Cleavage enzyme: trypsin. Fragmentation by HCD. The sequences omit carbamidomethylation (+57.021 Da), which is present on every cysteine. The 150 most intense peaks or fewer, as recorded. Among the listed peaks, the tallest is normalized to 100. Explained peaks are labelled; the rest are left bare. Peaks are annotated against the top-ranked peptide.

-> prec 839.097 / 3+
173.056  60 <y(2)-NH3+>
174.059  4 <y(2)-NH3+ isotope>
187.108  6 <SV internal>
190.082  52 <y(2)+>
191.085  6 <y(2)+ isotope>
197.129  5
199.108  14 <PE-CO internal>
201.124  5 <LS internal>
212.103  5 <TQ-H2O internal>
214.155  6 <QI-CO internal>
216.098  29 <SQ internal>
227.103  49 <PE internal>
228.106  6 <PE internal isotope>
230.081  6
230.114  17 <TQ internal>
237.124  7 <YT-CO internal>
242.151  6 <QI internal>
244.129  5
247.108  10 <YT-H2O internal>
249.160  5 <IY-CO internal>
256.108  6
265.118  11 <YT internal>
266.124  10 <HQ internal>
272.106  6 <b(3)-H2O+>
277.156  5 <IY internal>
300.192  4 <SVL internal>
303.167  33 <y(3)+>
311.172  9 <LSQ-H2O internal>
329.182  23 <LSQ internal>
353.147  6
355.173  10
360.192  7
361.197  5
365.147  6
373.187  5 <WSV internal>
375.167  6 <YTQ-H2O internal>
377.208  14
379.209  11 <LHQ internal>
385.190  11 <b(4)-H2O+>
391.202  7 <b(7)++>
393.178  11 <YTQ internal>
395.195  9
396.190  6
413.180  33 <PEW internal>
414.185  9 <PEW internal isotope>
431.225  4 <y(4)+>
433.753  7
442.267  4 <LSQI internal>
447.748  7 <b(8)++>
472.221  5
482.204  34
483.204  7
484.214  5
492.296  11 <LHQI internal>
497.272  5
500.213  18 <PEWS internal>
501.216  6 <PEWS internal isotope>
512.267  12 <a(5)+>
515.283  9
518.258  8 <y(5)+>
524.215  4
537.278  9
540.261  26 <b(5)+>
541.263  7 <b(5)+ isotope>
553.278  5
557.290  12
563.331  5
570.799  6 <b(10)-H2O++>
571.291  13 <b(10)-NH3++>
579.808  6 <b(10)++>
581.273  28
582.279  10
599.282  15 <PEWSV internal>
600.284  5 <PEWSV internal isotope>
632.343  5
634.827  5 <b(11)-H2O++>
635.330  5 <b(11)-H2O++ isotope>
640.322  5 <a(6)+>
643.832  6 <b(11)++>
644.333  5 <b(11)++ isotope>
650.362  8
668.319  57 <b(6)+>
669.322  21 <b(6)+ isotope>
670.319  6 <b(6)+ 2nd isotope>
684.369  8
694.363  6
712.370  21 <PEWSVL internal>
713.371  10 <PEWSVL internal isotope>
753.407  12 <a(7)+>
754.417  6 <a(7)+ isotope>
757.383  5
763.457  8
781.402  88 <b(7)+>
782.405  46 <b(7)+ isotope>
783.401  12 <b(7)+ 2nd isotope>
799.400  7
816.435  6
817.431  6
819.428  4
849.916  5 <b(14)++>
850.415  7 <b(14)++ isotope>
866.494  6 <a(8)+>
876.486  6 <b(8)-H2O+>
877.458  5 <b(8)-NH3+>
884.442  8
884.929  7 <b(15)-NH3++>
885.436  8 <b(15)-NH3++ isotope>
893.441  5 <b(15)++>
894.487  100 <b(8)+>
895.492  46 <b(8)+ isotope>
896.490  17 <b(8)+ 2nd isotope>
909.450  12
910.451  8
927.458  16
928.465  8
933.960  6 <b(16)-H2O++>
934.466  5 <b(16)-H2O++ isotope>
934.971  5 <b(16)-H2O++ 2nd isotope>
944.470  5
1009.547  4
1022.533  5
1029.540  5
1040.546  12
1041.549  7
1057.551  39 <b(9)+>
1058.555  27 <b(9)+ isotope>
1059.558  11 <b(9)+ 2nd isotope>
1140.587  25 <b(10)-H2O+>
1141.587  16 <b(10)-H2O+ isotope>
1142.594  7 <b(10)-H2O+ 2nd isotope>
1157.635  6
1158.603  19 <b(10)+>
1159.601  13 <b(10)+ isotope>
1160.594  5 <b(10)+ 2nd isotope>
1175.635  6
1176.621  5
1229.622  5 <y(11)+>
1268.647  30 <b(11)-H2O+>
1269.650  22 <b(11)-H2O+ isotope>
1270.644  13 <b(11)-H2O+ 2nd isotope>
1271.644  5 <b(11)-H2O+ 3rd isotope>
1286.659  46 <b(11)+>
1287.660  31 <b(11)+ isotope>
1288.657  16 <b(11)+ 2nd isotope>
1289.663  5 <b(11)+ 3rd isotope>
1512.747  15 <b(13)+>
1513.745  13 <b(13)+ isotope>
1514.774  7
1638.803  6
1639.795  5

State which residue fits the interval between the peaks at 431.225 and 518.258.
Observed 87.033, residue mass 87.032, matched to serine (S).

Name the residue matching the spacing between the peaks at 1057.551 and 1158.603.
Taking the difference yields 101.052, in agreement with threonine (T), residue mass 101.048.

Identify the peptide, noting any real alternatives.
MSALHQIIYTQPEWSVLSQIGN (confident)

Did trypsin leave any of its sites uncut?
No missed sites.

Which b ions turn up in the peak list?
b5, b6, b7, b8, b9, b10, b11, b13, b14 and b15.

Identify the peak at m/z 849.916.
The ion b(14)++ accounts for m/z 849.916: the first 14 residues (MSALHQIIYTQPEW), charge 2+.

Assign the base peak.
The identity of the m/z 894.487 peak is b(8)+: the first 8 residues (MSALHQII), charge 1+.